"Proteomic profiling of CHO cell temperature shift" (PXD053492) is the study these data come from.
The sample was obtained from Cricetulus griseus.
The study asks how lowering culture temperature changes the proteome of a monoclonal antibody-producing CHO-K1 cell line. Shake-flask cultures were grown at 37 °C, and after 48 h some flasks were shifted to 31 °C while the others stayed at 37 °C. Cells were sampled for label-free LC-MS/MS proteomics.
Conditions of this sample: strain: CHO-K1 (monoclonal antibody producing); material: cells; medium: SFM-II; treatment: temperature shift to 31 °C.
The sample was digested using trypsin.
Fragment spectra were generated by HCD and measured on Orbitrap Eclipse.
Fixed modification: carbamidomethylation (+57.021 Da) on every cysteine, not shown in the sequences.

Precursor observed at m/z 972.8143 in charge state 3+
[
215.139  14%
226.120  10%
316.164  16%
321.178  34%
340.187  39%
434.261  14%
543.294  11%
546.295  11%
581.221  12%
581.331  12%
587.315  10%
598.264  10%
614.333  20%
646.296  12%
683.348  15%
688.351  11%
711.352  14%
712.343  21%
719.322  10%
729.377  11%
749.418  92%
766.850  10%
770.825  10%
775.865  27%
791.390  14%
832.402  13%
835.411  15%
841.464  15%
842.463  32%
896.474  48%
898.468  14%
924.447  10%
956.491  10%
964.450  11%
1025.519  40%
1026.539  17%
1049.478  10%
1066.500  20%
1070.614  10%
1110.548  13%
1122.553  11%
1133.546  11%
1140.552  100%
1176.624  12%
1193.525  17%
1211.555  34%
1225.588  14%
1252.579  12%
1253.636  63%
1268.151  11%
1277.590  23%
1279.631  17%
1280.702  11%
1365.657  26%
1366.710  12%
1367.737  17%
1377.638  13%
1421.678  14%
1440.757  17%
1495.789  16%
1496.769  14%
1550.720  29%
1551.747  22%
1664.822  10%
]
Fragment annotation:
321.178,y3+
434.261,y4+
581.331,y5+
749.418,y7+
896.474,y8+
1025.519,y9+
1140.552,y10+
1253.636,y11+
1366.710,y12+
1495.789,y13+
587.315,b5+
688.351,b6+
835.411,b7+
1211.555,b11+
1421.678,b13+
711.352,b13++
1550.720,b14+
775.865,b14++
832.402,b15++
1122.553,y10-H2O+
1193.525,b11-H2O+
646.296,b12-NH3++
766.850,b14-H2O++
316.164,int FPA
340.187,int PIE
Interpretation: IKESETFSDSSPIEIIDEFPAFISSK - 99%
Mods: none; Formula: C132H202N28O46; Monoisotopic mass: 2915.4328 Da; Bonds covered: 14 of 25; Neutral mass: 2915.421 Da; Order taken from the database: I1-E5, S8-S11, P12-I13, P20-A21, S24-K26